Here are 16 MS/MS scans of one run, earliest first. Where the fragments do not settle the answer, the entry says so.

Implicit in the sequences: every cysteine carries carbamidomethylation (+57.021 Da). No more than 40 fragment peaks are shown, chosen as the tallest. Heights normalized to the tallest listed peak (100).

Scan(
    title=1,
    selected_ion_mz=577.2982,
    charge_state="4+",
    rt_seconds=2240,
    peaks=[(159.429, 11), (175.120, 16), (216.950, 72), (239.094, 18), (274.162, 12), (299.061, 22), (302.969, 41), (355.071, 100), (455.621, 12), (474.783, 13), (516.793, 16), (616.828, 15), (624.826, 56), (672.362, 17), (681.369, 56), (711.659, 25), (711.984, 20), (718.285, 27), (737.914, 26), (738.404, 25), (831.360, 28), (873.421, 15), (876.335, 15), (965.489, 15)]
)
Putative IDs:
1. DKECGQLLISENQKVAAHHK picked at isotope +1: probable, 90%
Precursor neutral mass: 2305.164 Da (M+1 peak)
Fragment matches: {"y9++": 516.79, "y11++": 624.83, "y12-H2O++": 672.36, "y12++": 681.37, "b6+": 718.29, "y13++": 737.91, "b7+": 831.36}

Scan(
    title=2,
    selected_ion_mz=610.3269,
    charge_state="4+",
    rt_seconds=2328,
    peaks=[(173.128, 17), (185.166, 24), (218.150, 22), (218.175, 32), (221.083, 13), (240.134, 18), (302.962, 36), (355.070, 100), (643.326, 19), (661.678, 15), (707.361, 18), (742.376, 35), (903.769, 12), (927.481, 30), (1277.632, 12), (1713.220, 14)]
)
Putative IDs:
1. VLDQKPSQKQSIEPDRADNIR picked at isotope +1: uncertain, 60%
Precursor neutral mass: 2437.278 Da (M+1 peak)
Fragment matches: {"a2+": 185.17, "y11++": 643.33, "y12++": 707.36, "y19+++": 742.38, "y16++": 927.48}

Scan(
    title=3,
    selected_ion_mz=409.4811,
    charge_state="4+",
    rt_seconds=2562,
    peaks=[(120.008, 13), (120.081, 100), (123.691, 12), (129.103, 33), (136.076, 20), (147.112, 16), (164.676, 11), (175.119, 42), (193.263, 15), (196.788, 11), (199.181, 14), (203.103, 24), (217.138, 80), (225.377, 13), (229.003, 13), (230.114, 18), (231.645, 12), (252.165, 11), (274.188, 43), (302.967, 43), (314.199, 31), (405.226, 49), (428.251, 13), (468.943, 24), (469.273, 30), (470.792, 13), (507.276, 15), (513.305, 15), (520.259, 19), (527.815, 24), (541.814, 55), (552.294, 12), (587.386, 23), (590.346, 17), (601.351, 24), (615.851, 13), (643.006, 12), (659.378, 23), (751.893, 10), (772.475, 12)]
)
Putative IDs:
1. RKPYRPGIGGFMVR picked at isotope +1: probable, 85%
Precursor neutral mass: 1633.895 Da (M+1 peak)
Fragment matches: {"imm. F": 120.08, "imm. Y": 136.08, "y1+": 175.12, "y2+": 274.19, "y3+": 405.23, "b7++": 428.25, "b9++": 513.31, "b10++": 541.81, "y4+": 552.29}

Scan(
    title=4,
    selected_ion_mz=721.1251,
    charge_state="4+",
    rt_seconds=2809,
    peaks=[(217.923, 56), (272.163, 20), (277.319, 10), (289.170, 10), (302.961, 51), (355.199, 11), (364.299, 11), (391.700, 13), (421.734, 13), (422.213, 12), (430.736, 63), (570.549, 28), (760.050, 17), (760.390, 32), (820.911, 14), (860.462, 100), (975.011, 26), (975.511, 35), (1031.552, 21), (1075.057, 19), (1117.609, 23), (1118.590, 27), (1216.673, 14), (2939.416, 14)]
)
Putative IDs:
1. GLTTTGNSSLNSTSNTKVSAVPTNMAAKK picked at isotope +1: probable, 90%
Precursor neutral mass: 2880.471 Da (M+1 peak)
Fragment matches: {"b3+": 272.16, "b4-H2O+": 355.20, "y8-H2O++": 421.73, "y8++": 430.74, "y8+": 860.46, "y19++": 975.01, "y19++ iso1": 975.51, "y20++": 1031.55, "y21++": 1075.06, "y11+": 1117.61, "y22++": 1118.59, "y12+": 1216.67}

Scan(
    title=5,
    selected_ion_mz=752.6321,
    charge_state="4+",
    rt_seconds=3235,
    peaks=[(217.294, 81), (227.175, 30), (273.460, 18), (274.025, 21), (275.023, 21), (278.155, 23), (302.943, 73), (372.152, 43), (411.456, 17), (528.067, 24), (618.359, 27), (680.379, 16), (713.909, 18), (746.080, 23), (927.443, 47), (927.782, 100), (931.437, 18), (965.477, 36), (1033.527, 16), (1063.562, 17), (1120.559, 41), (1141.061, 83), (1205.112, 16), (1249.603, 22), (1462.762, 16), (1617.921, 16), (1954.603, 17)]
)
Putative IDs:
1. ILGENAKPNYGCQVTIQSEQEKQLMK picked at isotope +1: probable, 90%
Precursor neutral mass: 3006.499 Da (M+1 peak)
Fragment matches: {"b2+": 227.18, "y2+": 278.16, "internal-GENA": 372.15, "y24+++": 927.44, "y24+++ iso1": 927.78, "y8+": 1033.53, "y9+": 1120.56, "y19++": 1141.06, "y20++": 1205.11, "y12+": 1462.76}

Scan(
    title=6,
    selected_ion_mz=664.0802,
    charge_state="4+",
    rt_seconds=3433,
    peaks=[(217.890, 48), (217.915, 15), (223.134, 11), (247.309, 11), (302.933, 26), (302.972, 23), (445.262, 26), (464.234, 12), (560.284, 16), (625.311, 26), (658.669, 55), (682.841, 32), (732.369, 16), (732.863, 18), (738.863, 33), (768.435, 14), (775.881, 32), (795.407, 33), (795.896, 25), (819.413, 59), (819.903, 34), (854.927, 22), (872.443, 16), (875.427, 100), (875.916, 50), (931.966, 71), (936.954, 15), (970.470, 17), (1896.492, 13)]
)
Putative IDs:
1. ISKQQEGSSASSVDLGQMFIN(deam)NRR: probable, 85%
Precursor neutral mass: 2652.292 Da
Fragment matches: {"y3++": 223.13, "y3+": 445.26, "b9-H2O++": 464.23, "y4+": 560.28, "y11++": 682.84, "y12++": 732.37, "y13++": 775.88, "y14++": 819.41, "y15++": 854.93, "y18++": 970.47}

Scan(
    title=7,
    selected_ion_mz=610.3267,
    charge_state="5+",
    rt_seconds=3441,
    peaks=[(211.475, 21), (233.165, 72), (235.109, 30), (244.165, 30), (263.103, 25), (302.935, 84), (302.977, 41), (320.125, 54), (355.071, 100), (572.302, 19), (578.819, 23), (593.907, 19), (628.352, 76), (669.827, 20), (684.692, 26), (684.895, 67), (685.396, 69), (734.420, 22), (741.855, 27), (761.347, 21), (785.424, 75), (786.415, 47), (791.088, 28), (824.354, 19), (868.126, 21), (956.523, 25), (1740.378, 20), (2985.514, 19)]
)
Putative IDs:
1. FLNADVQGIHSENGPVLVEELGKKHTSK picked at isotope +1: uncertain, 60%
Precursor neutral mass: 3046.597 Da (M+1 peak)
Fragment matches: {"a2+": 233.17, "y10++": 578.82, "y11++": 628.35, "y12++": 684.90, "y12++ iso1": 685.40, "y13++": 734.42, "b14++": 741.86}

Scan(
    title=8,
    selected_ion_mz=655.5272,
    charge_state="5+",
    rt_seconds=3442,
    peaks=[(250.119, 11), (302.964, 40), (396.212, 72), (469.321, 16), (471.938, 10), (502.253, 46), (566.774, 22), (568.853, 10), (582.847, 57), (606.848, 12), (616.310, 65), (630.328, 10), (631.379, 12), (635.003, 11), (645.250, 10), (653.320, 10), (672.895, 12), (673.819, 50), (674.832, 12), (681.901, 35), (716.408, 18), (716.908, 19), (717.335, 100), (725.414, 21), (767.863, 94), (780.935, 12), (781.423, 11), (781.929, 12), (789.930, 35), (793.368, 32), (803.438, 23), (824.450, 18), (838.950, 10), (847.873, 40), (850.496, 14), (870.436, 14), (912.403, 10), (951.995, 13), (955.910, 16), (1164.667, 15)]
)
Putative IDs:
1. KLGPGRPLPTFPTSECTSDVEPDTREMVR picked at isotope +1: probable, 90%
Precursor neutral mass: 3272.600 Da (M+1 peak)
Fragment matches: {"y6++": 396.21, "y8++": 502.25, "y9++": 566.77, "b11++": 582.85, "y10++": 616.31, "b12++": 631.38, "b13-H2O++": 672.90, "y11++": 673.82, "b13++": 681.90, "b14-H2O++": 716.41, "b14-NH3++": 716.91, "y12++": 717.34, "b14++": 725.41, "y13++": 767.86, "b15-H2O++": 780.94, "b15-NH3++": 781.42, "b15-NH3++ iso1": 781.93, "b15++": 789.93, "y14++": 847.87, "y15++": 912.40, "y16++": 955.91, "b11+": 1164.67}

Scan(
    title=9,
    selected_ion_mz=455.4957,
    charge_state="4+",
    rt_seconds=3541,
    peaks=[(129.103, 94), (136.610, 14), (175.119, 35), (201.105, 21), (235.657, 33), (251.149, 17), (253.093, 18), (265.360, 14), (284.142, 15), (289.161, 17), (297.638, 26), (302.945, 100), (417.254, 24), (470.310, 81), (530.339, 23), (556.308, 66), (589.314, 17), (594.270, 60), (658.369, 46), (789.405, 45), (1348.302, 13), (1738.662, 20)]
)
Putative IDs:
1. LPMLHDPPKMGMPVVR picked at isotope +1: probable, 90%
Precursor neutral mass: 1817.954 Da (M+1 peak)
Fragment matches: {"y1+": 175.12, "y4++": 235.66, "y4+": 470.31, "y10++": 556.31, "internal-PMLHD": 594.27, "y6+": 658.37, "y7+": 789.41}

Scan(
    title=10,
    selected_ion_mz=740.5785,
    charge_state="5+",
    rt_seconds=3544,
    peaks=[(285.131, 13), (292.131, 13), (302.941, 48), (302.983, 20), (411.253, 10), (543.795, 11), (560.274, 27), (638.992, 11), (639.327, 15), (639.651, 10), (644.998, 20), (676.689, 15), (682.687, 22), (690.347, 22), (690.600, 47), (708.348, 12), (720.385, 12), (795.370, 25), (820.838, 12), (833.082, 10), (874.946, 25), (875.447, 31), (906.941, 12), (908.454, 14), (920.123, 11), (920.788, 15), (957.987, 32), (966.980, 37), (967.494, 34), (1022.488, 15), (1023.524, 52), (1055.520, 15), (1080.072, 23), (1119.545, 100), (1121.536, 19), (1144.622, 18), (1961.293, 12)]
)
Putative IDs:
1. FHQAESHLKRNEASLPSILQYQPNLSNQMTSK picked at isotope +2: probable, 90%
Precursor neutral mass: 3697.856 Da (M+2 peak)
Fragment matches: {"b2+": 285.13, "internal-QY": 292.13, "y10++": 560.27, "b17+++": 645.00, "b18+++": 682.69, "y6+": 708.35, "b19+++": 720.39, "y7+": 795.37, "b15++": 874.95, "b15++ iso1": 875.45, "y8+": 908.45, "b17-H2O++": 957.99, "b17++": 966.98, "y9+": 1022.49, "b18++": 1023.52, "b19++": 1080.07, "y10+": 1119.55}

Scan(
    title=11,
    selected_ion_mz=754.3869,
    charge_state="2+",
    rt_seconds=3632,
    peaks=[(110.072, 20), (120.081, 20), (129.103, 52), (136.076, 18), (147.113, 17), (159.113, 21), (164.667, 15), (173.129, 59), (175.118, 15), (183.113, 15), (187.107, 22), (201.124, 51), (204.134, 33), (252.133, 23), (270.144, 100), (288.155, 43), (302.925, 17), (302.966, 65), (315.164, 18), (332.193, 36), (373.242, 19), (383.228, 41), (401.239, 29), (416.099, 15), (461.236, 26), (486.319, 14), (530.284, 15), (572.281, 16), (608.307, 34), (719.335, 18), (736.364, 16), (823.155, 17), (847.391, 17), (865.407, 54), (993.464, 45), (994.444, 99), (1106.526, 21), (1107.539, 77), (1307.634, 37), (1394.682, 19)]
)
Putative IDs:
1. ISSLLEEQFQ(deam)QGK: probable, 95%
Precursor neutral mass: 1506.759 Da
Fragment matches: {"imm. F": 120.08, "y1-H2O+": 129.10, "y1+": 147.11, "a2+": 173.13, "b2-H2O+": 183.11, "y2-NH3+": 187.11, "b2+": 201.12, "y2+": 204.13, "b3-H2O+": 270.14, "b3+": 288.16, "y3-NH3+": 315.16, "y3+": 332.19, "a4+": 373.24, "b4-H2O+": 383.23, "b4+": 401.24, "y4+": 461.24, "y5+": 608.31, "y6-NH3+": 719.34, "y6+": 736.36, "y7-H2O+": 847.39, "y7+": 865.41, "y8+": 994.44, "y9+": 1107.54, "y11+": 1307.63, "y12+": 1394.68}

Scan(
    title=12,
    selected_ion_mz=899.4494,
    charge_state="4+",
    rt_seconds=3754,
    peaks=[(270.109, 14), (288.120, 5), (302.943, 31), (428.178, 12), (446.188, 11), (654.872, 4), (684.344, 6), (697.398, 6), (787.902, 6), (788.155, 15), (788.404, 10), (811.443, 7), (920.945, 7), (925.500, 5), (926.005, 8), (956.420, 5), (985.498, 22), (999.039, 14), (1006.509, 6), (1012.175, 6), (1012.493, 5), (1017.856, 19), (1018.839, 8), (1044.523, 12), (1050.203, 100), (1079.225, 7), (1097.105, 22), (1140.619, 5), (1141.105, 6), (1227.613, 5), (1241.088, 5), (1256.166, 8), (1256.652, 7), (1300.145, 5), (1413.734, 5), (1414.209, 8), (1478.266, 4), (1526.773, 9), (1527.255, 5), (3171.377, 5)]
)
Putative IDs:
1. GTEASPPQNNSGSSSPVFTFRHPLLSSGGPQSPLR picked at isotope +1: outside chance, 30%
2. GTEASPPQN(deam)NSGSSSPVFTFRHPLLSSGGPQSPLR: outside chance, 30%
3. GTEASPPQNN(deam)SGSSSPVFTFRHPLLSSGGPQSPLR: outside chance, 25%
Precursor neutral mass: 3593.768 Da (M+1 peak)
Fragment matches for the first candidate: {"b3-H2O+": 270.11, "b3+": 288.12, "b5-H2O+": 428.18, "b5+": 446.19, "y13++": 654.87, "y6+": 697.40, "y8+": 811.44, "y17++": 925.50, "y17++ iso1": 926.01, "y10+": 985.50, "y18++": 999.04, "y29+++": 1017.86, "y30+++": 1050.20, "y31+++": 1079.23, "y20++": 1097.11, "y21++": 1140.62, "y24++": 1256.17, "y27++": 1413.73}

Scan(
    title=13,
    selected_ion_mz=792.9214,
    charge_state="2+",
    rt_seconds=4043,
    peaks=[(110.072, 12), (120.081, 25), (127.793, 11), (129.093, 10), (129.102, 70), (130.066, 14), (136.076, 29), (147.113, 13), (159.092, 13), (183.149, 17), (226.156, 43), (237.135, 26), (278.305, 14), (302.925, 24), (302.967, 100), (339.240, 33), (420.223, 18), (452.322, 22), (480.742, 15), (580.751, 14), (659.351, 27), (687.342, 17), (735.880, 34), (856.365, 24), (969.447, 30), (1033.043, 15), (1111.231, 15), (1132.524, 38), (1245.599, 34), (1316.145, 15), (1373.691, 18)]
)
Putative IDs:
1. LPKLYLCEFCLK picked at isotope +1: secure, 99%
Precursor neutral mass: 1583.828 Da (M+1 peak)
Fragment matches: {"imm. F": 120.08, "y1-H2O+": 129.10, "imm. Y": 136.08, "y1+": 147.11, "a2+": 183.15, "internal-PK": 226.16, "b3+": 339.24, "y3+": 420.22, "b4+": 452.32, "y10++": 687.34, "y11++": 735.88, "y6+": 856.37, "y7+": 969.45, "y8+": 1132.52, "y9+": 1245.60, "y10+": 1373.69}

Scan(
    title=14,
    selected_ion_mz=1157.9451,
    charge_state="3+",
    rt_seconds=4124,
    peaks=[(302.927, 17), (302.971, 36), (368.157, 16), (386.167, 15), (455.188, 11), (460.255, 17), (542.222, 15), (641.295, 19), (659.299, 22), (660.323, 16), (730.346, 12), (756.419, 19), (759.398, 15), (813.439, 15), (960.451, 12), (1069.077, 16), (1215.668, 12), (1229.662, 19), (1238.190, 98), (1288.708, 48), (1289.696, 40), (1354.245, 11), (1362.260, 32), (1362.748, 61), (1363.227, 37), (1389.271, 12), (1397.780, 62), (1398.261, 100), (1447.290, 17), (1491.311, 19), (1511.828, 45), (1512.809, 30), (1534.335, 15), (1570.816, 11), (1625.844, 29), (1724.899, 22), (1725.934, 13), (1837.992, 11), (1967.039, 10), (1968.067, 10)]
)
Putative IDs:
1. SSGTASSVAFTPLQGLEIVNPQAAEKKVAEANQK picked at isotope +1: probable, 90%
Precursor neutral mass: 3470.813 Da (M+1 peak)
Fragment matches: {"b5-H2O+": 386.17, "y4+": 460.26, "b8-H2O+": 659.30, "y6+": 660.32, "b9-H2O+": 730.35, "y14++": 756.42, "y7+": 759.40, "y15++": 813.44, "y20++": 1069.08, "y11+": 1215.67, "y23-NH3++": 1229.66, "y23++": 1238.19, "y24++": 1288.71, "y25++": 1362.26, "y26-NH3++": 1389.27, "y26++": 1397.78, "y27++": 1447.29, "y14+": 1511.83, "y29++": 1534.34, "y15+": 1625.84, "y16+": 1724.90, "y17+": 1837.99, "y18+": 1967.04}

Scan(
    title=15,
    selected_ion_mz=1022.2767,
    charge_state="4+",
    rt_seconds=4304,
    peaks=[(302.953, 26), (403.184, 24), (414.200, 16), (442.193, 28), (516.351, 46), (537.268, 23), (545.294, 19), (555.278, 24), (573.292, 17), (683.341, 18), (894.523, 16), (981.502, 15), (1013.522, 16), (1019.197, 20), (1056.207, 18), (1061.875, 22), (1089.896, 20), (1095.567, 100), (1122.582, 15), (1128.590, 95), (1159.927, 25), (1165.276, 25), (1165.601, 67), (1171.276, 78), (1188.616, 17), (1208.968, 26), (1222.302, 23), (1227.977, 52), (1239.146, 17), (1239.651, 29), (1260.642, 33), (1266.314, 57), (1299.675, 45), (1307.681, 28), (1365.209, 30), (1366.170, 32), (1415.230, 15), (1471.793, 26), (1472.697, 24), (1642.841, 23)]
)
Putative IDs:
1. STVDGLQVTQLNVDHTTENEDELFRLSQLGLDAGKIK picked at isotope +2: probable, 85%
Precursor neutral mass: 4085.078 Da (M+2 peak)
Fragment matches: {"b4+": 403.18, "internal-DGLQ": 414.20, "b5-H2O+": 442.19, "y5+": 516.35, "a6+": 545.29, "b6-H2O+": 555.28, "b6+": 573.29, "b7-H2O+": 683.34, "y16++": 894.52, "y26+++": 981.50, "y27+++": 1019.20, "y28+++": 1061.88, "y29+++": 1095.57, "y30+++": 1128.59, "y31+++": 1171.28, "y21++": 1188.62, "y32+++": 1208.97, "y33+++": 1227.98, "y22++": 1239.15, "y22++ iso1": 1239.65, "y34+++": 1266.31, "y23++": 1307.68, "y29++": 1642.84}

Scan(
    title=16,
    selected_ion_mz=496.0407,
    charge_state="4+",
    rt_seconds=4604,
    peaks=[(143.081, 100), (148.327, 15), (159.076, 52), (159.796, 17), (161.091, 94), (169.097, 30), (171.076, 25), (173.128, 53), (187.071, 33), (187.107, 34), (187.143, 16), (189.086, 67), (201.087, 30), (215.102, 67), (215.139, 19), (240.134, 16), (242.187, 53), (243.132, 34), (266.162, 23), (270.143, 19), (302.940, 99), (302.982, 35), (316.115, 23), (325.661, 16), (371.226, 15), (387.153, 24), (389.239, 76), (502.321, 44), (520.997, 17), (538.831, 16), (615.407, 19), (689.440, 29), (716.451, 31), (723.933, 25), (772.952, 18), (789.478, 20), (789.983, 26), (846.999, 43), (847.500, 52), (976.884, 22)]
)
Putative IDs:
1. STVDAEAVHKLLTLIKEL picked at isotope +1: probable, 90%
Precursor neutral mass: 1980.134 Da (M+1 peak)
Fragment matches: {"a2+": 161.09, "b2-H2O+": 171.08, "b2+": 189.09, "y2-H2O+": 243.13, "b3-H2O+": 270.14, "internal-DAE": 316.12, "y3-H2O+": 371.23, "internal-DAEA": 387.15, "y3+": 389.24, "y4+": 502.32, "y5+": 615.41, "y12++": 689.44, "y6+": 716.45, "y14++": 789.48, "y14++ iso1": 789.98, "y15++": 847.00, "y15++ iso1": 847.50}

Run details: organism=Homo sapiens. Conditions of this sample: strain: HEK293; material: cells; extract: FLAG immunoprecipitation. The proteins were cleaved with trypsin. Acquisition: HCD on Q Exactive HF.